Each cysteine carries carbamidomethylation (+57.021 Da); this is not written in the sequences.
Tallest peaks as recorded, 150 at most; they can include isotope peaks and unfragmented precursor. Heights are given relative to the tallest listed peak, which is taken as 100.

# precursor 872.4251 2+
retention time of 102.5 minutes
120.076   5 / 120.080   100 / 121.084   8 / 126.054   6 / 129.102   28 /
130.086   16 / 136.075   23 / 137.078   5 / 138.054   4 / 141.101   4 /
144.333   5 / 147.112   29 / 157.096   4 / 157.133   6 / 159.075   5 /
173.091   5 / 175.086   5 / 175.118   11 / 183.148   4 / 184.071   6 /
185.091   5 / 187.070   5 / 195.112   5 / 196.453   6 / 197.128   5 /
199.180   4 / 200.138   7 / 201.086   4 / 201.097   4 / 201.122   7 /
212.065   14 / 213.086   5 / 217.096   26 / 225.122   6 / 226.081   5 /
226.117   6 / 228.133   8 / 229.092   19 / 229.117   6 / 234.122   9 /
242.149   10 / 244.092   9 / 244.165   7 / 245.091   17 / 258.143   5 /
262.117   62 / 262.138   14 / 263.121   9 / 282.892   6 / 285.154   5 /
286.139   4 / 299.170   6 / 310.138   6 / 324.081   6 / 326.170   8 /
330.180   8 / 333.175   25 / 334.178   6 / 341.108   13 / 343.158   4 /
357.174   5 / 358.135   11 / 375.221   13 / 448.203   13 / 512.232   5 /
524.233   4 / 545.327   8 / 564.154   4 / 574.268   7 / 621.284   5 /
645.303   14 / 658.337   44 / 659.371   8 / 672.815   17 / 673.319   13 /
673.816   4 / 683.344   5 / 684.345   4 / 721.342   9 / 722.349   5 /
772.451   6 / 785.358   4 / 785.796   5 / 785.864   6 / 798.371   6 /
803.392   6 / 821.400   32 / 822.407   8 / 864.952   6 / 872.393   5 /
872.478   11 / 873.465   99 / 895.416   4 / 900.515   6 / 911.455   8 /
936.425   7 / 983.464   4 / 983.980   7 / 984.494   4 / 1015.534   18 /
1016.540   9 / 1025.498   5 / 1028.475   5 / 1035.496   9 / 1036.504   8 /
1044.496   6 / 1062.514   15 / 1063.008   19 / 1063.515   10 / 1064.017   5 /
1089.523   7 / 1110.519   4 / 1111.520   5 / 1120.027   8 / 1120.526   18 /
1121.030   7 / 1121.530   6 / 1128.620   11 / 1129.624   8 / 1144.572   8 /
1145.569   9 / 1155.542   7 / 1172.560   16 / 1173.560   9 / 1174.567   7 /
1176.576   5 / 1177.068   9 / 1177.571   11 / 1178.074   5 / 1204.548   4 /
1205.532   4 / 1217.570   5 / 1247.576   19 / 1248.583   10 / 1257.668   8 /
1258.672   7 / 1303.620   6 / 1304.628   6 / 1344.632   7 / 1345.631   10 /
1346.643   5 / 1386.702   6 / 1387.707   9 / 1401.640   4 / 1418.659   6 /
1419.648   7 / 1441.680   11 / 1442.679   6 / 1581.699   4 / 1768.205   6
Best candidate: NNEEELDQLNAVIDK (confidence 0.99)
PTMs: none
Monoisotopic mass: 1742.8323 Da
Precursor mass error: +1.9 ppm
Explained intensity: 17%
Bonds covered: 12 of 14
Protein: A-kinase anchoring protein 9 (AKAP9, A0A671VW75)
Observed mass: 1742.836 Da
Matched peaks:
ion	m/z
y1	147.112
y2	262.138
y3	375.221
y5	545.327
y6	659.371
y7	772.451
y8	900.515
y9	1015.534
y10	1128.620
y11	1257.668
y12	1386.702
b2	229.092
b3	358.135
y1-H2O	129.102
y1-NH3	130.086
b2-NH3	212.065
b3-NH3	341.108
a2	201.097
y9 isotope	1016.540
y10 isotope	1129.624
y11 isotope	1258.672
y12 isotope	1387.707
Probable second peptide in the scan: FNLDGTAERPAPPPDVDYPLDGEK, 3+, precursor 871.75. Ions: b2 262.117, y3 333.175, y4 448.203, y6 658.337, y7 821.400, y8 936.425, y9 1035.496, b11 1172.560, y11 1247.576, y12 1344.632, y13 1441.680

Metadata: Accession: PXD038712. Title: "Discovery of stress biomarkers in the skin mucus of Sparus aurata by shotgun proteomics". Source organism: Sparus aurata. Conditions of this sample: material: skin mucus; treatment: hypoxia. Digestion protease: trypsin. Instrument = Q Exactive.